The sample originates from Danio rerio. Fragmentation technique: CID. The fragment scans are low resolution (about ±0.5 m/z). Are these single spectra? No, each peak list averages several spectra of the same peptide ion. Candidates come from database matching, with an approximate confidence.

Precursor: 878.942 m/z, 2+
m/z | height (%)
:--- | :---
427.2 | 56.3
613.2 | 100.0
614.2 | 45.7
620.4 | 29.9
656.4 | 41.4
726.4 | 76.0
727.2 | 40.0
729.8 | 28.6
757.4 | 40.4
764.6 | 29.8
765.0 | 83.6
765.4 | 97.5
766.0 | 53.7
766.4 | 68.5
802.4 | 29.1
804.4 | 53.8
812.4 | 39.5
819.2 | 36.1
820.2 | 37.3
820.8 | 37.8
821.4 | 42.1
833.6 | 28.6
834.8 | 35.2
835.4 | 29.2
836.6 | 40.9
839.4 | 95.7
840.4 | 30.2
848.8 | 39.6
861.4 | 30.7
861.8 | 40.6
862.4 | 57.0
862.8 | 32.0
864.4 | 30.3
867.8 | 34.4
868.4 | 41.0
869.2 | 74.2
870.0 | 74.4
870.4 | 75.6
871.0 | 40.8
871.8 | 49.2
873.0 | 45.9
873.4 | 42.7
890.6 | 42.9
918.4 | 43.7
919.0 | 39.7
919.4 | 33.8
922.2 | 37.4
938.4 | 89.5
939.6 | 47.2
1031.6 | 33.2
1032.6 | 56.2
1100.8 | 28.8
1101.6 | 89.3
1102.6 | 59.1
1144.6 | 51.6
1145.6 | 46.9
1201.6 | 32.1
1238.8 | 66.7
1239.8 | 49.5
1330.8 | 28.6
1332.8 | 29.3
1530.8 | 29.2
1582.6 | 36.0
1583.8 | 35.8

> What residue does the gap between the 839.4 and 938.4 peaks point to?
The peaks are 99.0 apart, matching valine (V) with residue mass 99.1.

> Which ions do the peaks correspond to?
427.2 (y3 +HDR) | 613.2 (y5 +GE) | 726.4 (y6 +L) | 839.4 (y7 +I) | 938.4 (y8 +V) | 1101.6 (y9 +Y) | 1238.8 (y10 +H) | 729.8 (y12²⁺ +GY) | 765.4 (y13²⁺ +A) | 656.4 (b6) | 918.4 (b8 +YV) | 1031.6 (b9 +I) | 1144.6 (b10 +L) | 1201.6 (b11 +G) | 1330.8 (b12 +E) | 802.4 (b7-NH3) | 870.0 (prec-H2O²⁺) | 614.2 (y5 M+1) | 840.4 (y7 M+1) | 939.6 (y8 M+1) | 1102.6 (y9 M+1) | 1145.6 (b10 M+1) | 1239.8 (y10 M+1)

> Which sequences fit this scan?
VQAGYHYVILGEHDR, confident, 99%

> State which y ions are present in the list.
y3, y5, y6, y7, y8, y9, y10, y12 and y13.

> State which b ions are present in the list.
b6, b8, b9, b10, b11 and b12.

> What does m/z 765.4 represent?
m/z 765.4 is assigned as y13²⁺, that is, the last 13 residues (AGYHYVILGEHDR), charge 2+.